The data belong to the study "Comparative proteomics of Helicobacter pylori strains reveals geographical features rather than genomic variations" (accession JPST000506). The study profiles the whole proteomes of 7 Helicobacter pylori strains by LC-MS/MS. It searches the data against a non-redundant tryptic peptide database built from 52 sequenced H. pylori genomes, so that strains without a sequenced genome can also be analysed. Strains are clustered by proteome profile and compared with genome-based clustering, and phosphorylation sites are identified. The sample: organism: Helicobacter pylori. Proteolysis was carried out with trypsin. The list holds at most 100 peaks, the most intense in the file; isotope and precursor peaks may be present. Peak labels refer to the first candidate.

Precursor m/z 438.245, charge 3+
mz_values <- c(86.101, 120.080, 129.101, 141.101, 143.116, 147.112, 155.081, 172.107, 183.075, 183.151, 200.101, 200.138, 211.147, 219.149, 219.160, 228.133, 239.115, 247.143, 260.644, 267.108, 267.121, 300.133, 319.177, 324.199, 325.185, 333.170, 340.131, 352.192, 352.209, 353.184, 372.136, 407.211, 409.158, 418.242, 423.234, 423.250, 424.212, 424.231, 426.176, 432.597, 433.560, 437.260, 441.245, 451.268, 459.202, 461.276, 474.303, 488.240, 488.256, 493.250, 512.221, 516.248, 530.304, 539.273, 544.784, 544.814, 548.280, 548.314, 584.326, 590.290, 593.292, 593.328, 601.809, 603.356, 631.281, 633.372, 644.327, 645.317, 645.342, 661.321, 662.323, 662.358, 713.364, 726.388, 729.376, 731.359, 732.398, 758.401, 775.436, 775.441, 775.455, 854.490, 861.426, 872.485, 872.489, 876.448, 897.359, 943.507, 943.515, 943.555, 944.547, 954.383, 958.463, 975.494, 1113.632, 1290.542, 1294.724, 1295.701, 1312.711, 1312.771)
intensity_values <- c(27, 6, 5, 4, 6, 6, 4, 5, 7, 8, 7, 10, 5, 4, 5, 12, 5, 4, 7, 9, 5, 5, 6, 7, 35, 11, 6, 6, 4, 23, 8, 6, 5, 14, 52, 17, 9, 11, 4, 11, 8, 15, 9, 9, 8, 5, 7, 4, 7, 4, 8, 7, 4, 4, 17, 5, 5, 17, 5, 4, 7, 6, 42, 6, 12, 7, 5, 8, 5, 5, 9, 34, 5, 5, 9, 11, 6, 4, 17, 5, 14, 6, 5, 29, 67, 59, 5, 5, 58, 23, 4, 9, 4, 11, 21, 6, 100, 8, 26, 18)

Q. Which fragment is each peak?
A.
ion	m/z
y1-H2O	129.101
y1	147.112
a2	172.107
b2-NH3	183.075
b2	200.101
b3-H2O	239.115
b4-H2O	352.192
b4-NH3	353.184
b5-H2O	423.234
b5-NH3	424.212
b5	441.245
y4	461.276
y5-H2O	530.304
y5	548.314
y12-NH3++	584.326
b7-H2O	633.372
y6-H2O	644.327
y6-NH3	645.317
y6	662.358
y7-NH3	758.401
y7	775.436
y8-H2O	854.490
y8	872.485
y9	943.515
y11	1113.632

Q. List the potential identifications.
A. QAGLAPLNSKGEK, probability 0.99

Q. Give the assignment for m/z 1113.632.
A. It is y11 at m/z 1113.632: the last 11 residues (GLAPLNSKGEK), charge 1+.

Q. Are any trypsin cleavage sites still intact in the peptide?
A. Cleavage did not occur after K10; the total is 1.

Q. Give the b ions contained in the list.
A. b2 and b5.